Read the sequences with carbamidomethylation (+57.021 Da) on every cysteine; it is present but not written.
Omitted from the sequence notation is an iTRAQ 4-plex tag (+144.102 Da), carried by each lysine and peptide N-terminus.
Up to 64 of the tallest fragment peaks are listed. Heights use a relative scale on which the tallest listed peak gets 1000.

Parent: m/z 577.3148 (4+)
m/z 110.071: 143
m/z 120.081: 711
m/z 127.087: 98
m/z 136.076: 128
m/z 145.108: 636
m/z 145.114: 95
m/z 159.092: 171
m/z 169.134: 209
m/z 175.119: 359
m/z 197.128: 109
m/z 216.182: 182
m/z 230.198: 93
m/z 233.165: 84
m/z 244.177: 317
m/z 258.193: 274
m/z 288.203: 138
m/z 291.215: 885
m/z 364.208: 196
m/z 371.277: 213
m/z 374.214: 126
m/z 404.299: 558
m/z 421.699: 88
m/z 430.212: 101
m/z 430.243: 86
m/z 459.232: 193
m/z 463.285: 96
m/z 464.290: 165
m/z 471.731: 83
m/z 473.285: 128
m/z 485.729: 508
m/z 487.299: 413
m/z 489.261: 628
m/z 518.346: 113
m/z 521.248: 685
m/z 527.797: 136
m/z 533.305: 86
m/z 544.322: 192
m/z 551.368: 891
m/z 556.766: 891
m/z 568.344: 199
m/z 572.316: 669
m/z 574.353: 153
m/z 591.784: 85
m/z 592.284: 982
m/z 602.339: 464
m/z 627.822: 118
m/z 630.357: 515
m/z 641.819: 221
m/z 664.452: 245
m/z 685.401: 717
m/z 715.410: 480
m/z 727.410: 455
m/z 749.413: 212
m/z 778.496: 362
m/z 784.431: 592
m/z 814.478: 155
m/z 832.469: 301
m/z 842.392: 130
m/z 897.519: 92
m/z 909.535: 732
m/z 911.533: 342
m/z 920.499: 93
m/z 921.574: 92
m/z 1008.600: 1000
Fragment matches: 175.12 (y(1)), 374.21 (y(3)), 487.30 (y(4)), 715.41 (y(6)), 814.48 (y(7)), 911.53 (y(8)), 842.39 (b(6)), 421.70 (b(6)(2+)), 485.73 (b(7)(2+)), 521.25 (b(8)(2+)), 556.77 (b(9)(2+)), 592.28 (b(10)(2+)), 641.82 (b(11)(2+)), 110.07 (H immonium), 136.08 (Y immonium), 145.11 (cleaved tag)
Leading candidate: NYPEGHQAAAVLPVLDLAQR
Estimated confidence: confident
Modified residues: only the fixed ones; Chemical formula: C100[13C]3H164N29[15N]O30; Theoretical neutral mass: 2305.2301 Da; Matched intensity: 30%; Backbone bonds with an ion: 12 of 19; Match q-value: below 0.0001; Source protein: NADH dehydrogenase [ubiquinone] flavoprotein 2, mitochondrial (Ndufv2, Q9D6J6); Location: 68-87; Organism: Mus musculus; Measured neutral mass: 2305.230 Da

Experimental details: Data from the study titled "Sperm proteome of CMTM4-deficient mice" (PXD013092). Origin (species): Mus musculus. Sample details: material: sperm; itraq mix: Cmtm4 knockout and wild type. Digestion was done with trypsin. For these measurements the instrument was Q Exactive.